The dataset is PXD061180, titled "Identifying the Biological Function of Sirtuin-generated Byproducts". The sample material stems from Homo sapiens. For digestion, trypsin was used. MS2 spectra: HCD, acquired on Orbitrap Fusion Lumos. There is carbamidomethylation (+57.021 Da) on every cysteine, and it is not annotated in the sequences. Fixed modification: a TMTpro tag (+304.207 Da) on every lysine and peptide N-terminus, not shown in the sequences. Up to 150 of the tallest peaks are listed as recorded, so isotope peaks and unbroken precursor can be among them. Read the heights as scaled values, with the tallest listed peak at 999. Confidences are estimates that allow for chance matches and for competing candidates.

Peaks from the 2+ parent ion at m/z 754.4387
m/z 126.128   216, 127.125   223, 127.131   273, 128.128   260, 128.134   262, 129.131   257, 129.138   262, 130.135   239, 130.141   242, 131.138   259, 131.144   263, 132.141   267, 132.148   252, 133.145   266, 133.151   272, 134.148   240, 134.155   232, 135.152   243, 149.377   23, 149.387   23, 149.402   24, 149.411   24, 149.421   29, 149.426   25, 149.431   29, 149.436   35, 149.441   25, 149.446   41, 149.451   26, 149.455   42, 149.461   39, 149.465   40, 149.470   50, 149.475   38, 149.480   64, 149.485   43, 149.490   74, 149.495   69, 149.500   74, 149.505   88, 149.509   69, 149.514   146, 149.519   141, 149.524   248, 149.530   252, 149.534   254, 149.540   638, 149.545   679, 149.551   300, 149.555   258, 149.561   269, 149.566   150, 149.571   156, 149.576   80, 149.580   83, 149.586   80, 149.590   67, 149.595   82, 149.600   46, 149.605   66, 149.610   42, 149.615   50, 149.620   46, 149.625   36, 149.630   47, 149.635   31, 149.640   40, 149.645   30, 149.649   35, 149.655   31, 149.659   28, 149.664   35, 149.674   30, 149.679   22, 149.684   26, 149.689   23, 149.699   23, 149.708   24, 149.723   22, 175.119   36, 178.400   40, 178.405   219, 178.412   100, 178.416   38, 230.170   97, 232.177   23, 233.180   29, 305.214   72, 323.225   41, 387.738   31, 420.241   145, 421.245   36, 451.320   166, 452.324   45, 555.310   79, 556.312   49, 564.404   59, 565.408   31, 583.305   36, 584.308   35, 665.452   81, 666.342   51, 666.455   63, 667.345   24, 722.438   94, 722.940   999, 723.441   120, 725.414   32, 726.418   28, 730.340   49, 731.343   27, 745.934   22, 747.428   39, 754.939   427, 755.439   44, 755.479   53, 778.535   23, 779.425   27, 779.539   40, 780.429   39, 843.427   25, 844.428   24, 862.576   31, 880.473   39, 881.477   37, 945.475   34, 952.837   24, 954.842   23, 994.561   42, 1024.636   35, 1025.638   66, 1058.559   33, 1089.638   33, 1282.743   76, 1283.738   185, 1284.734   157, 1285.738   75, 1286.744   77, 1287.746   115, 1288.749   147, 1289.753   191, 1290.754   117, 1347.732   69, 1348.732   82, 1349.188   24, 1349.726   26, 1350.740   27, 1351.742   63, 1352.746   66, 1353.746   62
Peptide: DYM[+15.9949]ITLK
Reliability: fairly high, 90%
Modifications: oxidation on M3 | Molecular formula: C56[13C]14H116N10[15N]4O19S | Theoretical neutral mass: 1506.8613 Da | Precursor error: +1.0 ppm | Cleavages seen: 6 of 6 | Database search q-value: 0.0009 | Source protein: Kit ligand (KITLG, P21583) | Position in protein: 50-56 | Species: Homo sapiens | Residues the ladder does not order: none
Assigned peaks: 126.128 reporter, 127.125 reporter, 127.131 reporter, 128.128 reporter, 128.134 reporter, 129.131 reporter, 129.138 reporter, 130.135 reporter, 130.141 reporter, 131.138 reporter, 131.144 reporter, 132.141 reporter, 132.148 reporter, 133.145 reporter, 133.151 reporter, 134.148 reporter, 134.155 reporter, 135.152 reporter, 305.214 whole tag, 420.241 b1, 421.245 b1 isotope, 451.320 y1, 452.324 y1 isotope, 555.310 a2, 556.312 a2 isotope, 564.404 y2, 565.408 y2 isotope, 583.305 b2, 665.452 y3, 666.342 b3-CH4SO, 666.455 y3 isotope, 667.345 b3-CH4SO isotope, 722.438 prec-CH4SO++, 730.340 b3, 731.343 b3 isotope, 778.535 y4, 779.425 b4-CH4SO, 843.427 b4, 844.428 b4 isotope, 880.473 b5-CH4SO, 881.477 b5-CH4SO isotope, 1024.636 y6-CH4SO